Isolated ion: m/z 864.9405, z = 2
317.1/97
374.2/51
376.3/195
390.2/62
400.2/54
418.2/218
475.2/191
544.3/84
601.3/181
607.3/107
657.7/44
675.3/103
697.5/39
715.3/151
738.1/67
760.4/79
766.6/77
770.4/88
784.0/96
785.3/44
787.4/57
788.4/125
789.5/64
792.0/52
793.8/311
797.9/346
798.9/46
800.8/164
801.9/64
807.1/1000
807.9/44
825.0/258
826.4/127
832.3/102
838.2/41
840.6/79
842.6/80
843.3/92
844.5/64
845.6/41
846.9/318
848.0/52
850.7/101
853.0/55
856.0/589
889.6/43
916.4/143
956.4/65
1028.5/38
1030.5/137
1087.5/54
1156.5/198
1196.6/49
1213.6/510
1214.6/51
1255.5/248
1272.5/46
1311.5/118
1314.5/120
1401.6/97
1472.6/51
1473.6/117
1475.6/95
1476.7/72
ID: (tmt)-STPC(cam)IQNGS(ph)VK(tmt) [very strong]
Matched intensity: 49%
Peak identities:
376.3 → y1
475.2 → y2
1311.5 → y9
317.1 → b1
418.2 → b2
675.3 → b4
788.4 → b5
916.4 → b6
1030.5 → b7
1087.5 → b8
544.3 → y3-H3PO4
601.3 → y4-H3PO4
715.3 → y5-H3PO4
843.3 → y6-H3PO4
956.4 → y7-H3PO4
1196.6 → y8-H2O
1213.6 → y9-H3PO4
607.3 → y9-H3PO4++
1314.5 → y10-H3PO4
657.7 → y10-H3PO4++
400.2 → b2-H2O
770.4 → b5-H2O
1156.5 → b9-H3PO4
1255.5 → b10-H3PO4
390.2 → a2
760.4 → a5
856.0 → precursor-H2O++
789.5 → b5 isotope
844.5 → y6-H3PO4 isotope

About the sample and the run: Origin (species): Homo sapiens. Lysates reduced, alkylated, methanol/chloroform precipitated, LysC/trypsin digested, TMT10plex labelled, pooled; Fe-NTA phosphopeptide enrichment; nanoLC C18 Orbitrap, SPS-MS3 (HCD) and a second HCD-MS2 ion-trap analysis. The sample: material: liver biopsy; clinical group: chronic hepatitis C virus infection; treatment: before and after direct-acting antiviral therapy mixed in TMT plex. Source instrument: Orbitrap Fusion. Fragment m/z values are accurate only to about 0.5.